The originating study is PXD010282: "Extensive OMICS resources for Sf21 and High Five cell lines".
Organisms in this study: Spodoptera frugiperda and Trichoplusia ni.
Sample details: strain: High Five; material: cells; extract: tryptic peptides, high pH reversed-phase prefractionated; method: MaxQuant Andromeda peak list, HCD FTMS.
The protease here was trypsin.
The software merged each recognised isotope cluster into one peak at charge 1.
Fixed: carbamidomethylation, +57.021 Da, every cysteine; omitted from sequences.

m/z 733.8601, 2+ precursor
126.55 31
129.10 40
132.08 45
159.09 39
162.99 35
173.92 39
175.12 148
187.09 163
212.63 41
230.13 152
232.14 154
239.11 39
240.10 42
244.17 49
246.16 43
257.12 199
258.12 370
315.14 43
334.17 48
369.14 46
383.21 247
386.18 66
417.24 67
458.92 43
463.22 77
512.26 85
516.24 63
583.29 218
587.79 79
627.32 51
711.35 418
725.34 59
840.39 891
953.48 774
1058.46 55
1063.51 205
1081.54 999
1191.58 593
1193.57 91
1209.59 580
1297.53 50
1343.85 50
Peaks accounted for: Imm-W at 159.09 | y1+ at 175.12 | a2+ at 230.13 | y2+ at 246.16 | QQ internal at 257.12 | b2+ at 258.12 | WQ internal at 315.14 | y3+ at 383.21 | b3+ at 386.18 | y4+ at 512.26 | y5+ at 583.29 | b5+ at 627.32 | y6+ at 711.35 | prec-NH3++ at 725.34 | y7+ at 840.39 | y8+ at 953.48 | y9+ at 1081.54 | y10-H2O+ at 1191.58 | y10+ at 1209.59
Candidate sequences:
  AWQQLEQAEHAR: firm
Modifications: none
Chemical formula: C63H95N21O20
Calculated mass: 1465.7062 Da
Mass error: -0.4 ppm
Backbone bonds with an ion: 10 of 11
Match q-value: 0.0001
Residues the ladder does not order: A1-W2